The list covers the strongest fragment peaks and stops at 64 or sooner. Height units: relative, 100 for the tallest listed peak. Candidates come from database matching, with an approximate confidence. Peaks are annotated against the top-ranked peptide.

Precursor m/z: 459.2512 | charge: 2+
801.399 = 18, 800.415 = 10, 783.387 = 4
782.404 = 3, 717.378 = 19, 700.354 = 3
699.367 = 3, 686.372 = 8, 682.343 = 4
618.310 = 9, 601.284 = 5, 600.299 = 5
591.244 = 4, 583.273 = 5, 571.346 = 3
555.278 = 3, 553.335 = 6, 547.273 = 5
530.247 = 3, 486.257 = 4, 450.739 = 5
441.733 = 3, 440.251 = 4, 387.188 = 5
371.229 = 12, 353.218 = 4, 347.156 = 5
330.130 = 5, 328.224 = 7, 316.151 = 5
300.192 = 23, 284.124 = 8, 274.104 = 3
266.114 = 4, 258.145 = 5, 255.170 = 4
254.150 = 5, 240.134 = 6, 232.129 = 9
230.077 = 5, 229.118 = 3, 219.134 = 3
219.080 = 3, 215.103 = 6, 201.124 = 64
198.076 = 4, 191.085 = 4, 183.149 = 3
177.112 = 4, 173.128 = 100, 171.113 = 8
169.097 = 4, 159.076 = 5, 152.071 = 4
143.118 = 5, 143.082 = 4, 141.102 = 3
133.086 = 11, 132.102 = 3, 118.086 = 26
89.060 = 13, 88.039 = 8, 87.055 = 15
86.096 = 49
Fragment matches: 173.13 is a2, 201.12 is b2, 86.10 is imm(L/I), 118.09 is y1, 300.19 is b3, 717.38 is y7, 87.06 is imm(N), 371.23 is b4, 800.42 is b8, 618.31 is y6, 232.13 is y2, 171.11 is internal VA, 88.04 is imm(D), 686.37 is b7, 553.34 is b6-H2O, 215.10 is y2-NH3, 240.13 is internal VAS-H2O, 387.19 is internal ASLD, 316.15 is internal SLD, 143.12 is internal VA-CO, 601.28 is y6-NH3, 159.08 is internal AS, 347.16 is y3, 230.08 is internal DN, 258.15 is internal VAS, 600.30 is y6-H2O, 330.13 is y3-NH3, 547.27 is y5, 450.74 is precursor-NH3^2, 440.25 is b5-H2O, 353.22 is b4-H2O, 783.39 is b8-NH3, 700.35 is y7-NH3, 699.37 is y7-H2O, 229.12 is internal LD, 571.35 is b6, 782.40 is b8-H2O, 530.25 is y5-NH3
Sequence: SLVASLDNV
Assignment confidence: 99%
Modified residues: none
Molecular formula: C39H68N10O15
Monoisotopic mass: 916.4866 Da
Share of listed intensity explained: 78%
Bond coverage: 6 of 8
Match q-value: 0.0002
Species: Homo sapiens
Observed mass: 916.488 Da
Residues the ladder does not order: S1-L2, S5-L6

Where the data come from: Biological source: Homo sapiens. Sample details: run type: fraction series; strain: SK-N-MC expressing HLA-A*02:01; material: cells; health: Ewing sarcoma; treatment: interferon gamma; dose: 100 IU/mL; time: 24 h; extract: HLA class I peptides (bb7.2 immunoprecipitation); fraction: 1. No protease step here; the peptides were measured undigested. MS2 spectra: HCD, acquired on Orbitrap Fusion.